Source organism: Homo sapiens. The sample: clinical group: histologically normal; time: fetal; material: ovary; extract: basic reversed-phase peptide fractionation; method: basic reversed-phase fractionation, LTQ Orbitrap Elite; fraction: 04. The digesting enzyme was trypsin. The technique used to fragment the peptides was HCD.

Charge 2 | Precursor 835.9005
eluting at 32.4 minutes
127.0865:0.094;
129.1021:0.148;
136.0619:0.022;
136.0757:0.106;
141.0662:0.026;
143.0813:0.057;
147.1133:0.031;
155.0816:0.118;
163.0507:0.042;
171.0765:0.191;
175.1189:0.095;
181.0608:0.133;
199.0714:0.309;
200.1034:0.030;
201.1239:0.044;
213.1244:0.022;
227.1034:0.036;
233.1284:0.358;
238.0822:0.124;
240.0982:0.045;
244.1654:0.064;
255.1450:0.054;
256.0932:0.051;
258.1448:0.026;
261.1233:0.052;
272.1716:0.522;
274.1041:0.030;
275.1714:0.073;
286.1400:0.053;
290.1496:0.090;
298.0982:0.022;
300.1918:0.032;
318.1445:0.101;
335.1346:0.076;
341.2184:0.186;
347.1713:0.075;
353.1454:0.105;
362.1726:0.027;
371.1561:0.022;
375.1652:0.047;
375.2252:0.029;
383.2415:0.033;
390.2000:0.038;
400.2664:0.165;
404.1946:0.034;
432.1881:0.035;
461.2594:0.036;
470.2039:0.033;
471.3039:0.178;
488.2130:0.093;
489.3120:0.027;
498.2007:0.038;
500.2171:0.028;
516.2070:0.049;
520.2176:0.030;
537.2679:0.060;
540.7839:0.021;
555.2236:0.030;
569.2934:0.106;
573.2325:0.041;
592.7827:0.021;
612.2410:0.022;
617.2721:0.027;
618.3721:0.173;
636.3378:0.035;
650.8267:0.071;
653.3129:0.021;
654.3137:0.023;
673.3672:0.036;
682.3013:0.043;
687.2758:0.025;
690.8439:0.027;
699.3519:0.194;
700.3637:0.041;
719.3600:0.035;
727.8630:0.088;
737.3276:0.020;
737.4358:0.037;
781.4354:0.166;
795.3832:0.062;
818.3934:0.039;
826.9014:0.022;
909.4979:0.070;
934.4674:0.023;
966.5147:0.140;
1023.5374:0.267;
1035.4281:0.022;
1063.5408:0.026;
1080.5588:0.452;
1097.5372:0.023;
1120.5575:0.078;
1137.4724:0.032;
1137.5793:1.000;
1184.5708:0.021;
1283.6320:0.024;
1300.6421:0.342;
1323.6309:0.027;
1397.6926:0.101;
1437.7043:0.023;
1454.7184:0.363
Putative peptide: (+42.01)-SSGPYGGGGQYFAKPR
Probability: 99%
Not ruled out: -
Bonds covered: 14 of 15
Precursor neutral mass: 1669.786 Da
Ions assigned:
175.1189,y1
272.1716,y2
400.2664,y3
471.3039,y4
618.3721,y5
781.4354,y6
909.4979,y7
966.5147,y8
1023.5374,y9
1080.5588,y10
540.7839,y10^2+
1137.5793,y11
569.2934,y11^2+
1300.6421,y12
650.8267,y12^2+
1397.6926,y13
699.3519,y13^2+
1454.7184,y14
727.8630,y14^2+
274.1041,b3
371.1561,b4
255.1450,y2-NH3
383.2415,y3-NH3
1063.5408,y10-NH3
1120.5575,y11-NH3
690.8439,y13-NH3^2+
199.0714,b2-H2O
256.0932,b3-H2O
353.1454,b4-H2O
516.2070,b5-H2O
573.2325,b6-H2O
687.2758,b8-H2O
826.9014,prec-H2O^2+
127.0865,internal GP-CO
155.0816,internal GP
233.1284,internal PY-CO
261.1233,internal PY
318.1445,internal GPY
335.1346,internal YGGG
375.1652,internal GPYG
432.1881,internal PYGGG
136.0757,imm Y